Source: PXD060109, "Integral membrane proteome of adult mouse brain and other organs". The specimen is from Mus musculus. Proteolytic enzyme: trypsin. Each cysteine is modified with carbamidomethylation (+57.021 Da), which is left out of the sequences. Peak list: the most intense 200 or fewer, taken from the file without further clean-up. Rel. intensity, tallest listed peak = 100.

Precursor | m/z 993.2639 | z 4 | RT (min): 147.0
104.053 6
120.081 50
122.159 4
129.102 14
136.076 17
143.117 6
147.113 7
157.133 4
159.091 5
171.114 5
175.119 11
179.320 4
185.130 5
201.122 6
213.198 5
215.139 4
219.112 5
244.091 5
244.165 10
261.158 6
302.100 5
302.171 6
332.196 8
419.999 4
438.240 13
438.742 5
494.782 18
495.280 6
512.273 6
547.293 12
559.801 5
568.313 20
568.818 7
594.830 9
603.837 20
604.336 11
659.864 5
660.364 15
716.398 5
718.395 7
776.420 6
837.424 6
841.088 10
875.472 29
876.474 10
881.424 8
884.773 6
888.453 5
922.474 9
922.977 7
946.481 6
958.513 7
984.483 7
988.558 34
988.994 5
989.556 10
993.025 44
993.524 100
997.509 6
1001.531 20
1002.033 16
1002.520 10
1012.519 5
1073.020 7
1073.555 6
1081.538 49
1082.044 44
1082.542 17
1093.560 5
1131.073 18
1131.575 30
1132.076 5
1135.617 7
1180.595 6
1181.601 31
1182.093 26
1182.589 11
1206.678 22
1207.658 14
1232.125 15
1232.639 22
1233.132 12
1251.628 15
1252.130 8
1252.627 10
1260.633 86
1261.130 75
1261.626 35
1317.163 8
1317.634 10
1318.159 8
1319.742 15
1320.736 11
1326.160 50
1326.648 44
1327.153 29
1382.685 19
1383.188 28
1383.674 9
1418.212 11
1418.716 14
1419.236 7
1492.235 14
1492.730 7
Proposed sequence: YRGAVGSLALFALMGTTVCSAFQHLGWIRPGLGYGSR
Confidence: 0.90
Modifications: only the fixed ones | Formula: C180H277N51O47S2 | Mass error: -0.7 ppm | Intensity explained: 70% | Backbone bonds with an ion: 16 of 36 | Neutral mass: 3969.026 Da
Peak assignments: 175.12: y1 | 659.86: y12²⁺ | 716.40: y13²⁺ | 922.47: y16²⁺ | 1001.53: y18²⁺ | 1081.54: y19²⁺ | 1131.07: y20²⁺ | 1181.60: y21²⁺ | 1232.13: y22²⁺ | 1260.63: y23²⁺ | 1326.16: y24²⁺ | 1382.69: y25²⁺ | 1418.21: y26²⁺ | 547.29: b5 | 875.47: b9 | 438.24: b9²⁺ | 988.56: b10 | 494.78: b10²⁺ | 1135.62: b11 | 568.31: b11²⁺ | 1206.68: b12 | 603.84: b12²⁺ | 1319.74: b13 | 660.36: b13²⁺ | 884.77: b25³⁺ | 776.42: y14-NH3²⁺ | 1073.02: y19-NH3²⁺ | 1251.63: y23-H2O²⁺ | 1317.16: y24-H2O²⁺ | 1317.63: y24-NH3²⁺ | 559.80: b11-NH3²⁺ | 594.83: b12-H2O²⁺ | 988.99: parent-NH3⁴⁺ | 143.12: internal AV-CO | 157.13: internal LA-CO | 171.11: internal AV | 185.13: internal LA | 201.12: internal SL | 219.11: internal FA | 261.16: internal LF | 302.17: internal TTV | 332.20: internal ALF | 104.05: M immonium | 120.08: F immonium | 136.08: Y immonium | 159.09: W immonium | 438.74: b9²⁺ 13C | 495.28: b10²⁺ 13C | 568.82: b11²⁺ 13C | 604.34: b12²⁺ 13C | 876.47: b9 13C | 922.98: y16²⁺ 13C | 989.56: b10 13C | 1002.03: y18²⁺ 13C | 1082.04: y19²⁺ 13C | 1082.54: y19²⁺ 13C2 | 1131.58: y20²⁺ 13C | 1132.08: y20²⁺ 13C2 | 1182.09: y21²⁺ 13C | 1182.59: y21²⁺ 13C2 | 1252.13: y23-H2O²⁺ 13C | 1252.63: y23-H2O²⁺ 13C2 | 1261.13: y23²⁺ 13C | 1261.63: y23²⁺ 13C2 | 1320.74: b13 13C | 1383.19: y25²⁺ 13C | 1418.72: y26²⁺ 13C